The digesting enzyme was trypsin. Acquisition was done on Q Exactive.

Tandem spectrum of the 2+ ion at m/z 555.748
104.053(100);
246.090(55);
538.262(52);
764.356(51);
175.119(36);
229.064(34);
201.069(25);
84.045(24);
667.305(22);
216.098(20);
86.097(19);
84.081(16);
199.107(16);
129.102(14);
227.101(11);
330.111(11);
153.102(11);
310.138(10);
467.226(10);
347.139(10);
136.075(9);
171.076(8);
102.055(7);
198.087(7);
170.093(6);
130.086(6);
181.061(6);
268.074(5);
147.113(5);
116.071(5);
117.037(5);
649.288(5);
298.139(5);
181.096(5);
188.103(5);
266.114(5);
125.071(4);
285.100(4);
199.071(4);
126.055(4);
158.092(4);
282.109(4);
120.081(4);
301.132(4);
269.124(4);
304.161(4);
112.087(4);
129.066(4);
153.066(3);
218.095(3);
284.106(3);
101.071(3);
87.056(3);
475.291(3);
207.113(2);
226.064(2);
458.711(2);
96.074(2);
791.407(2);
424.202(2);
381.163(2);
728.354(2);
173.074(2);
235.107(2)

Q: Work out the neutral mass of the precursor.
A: 1109.481 Da; that is (m/z − 1.00728) times 2.

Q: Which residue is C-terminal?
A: R = arginine.

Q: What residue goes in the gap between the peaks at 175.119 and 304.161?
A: The residue matching the gap of 129.042 is glutamate (E), residue mass 129.043.

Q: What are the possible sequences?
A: MNTPEAYER
Reliability: secure

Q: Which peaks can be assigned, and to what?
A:
immonium M	104.05
b2	246.09
y4	538.26
y6	764.36
y1	175.12
b2-NH3	229.06
immonium E-H2O	84.05
y5	667.31
internal-NT	216.10
internal-TP	199.11
internal-PE	227.10
b3-NH3	330.11
y3	467.23
b3	347.14
immonium Y	136.08
immonium E	102.06
internal-NT-H2O	198.09
y5-H2O	649.29
internal-PEA	298.14
internal-TP-H2O	181.10
internal-NT-CO	188.10
y1-NH3	158.09
y2	304.16
immonium R-NH3	112.09
a2	218.10
immonium N	87.06
internal-AY-CO	207.11
y7-H2O 2+	424.20
internal-AY	235.11

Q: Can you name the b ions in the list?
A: b2 and b3.

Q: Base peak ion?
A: The ion observed at m/z 104.053 is immonium M. It represents the immonium ion of methionine.

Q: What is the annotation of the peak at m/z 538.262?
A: m/z 538.262 is labelled y4, which refers to the last 4 residues (AYER), charge 1+.

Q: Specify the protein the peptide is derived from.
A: Glucose-6-phosphate 1-dehydrogenase (zwf_4, A0AAX6BSC0), residues 415 to 423; it is shared, with other genes numbering 1.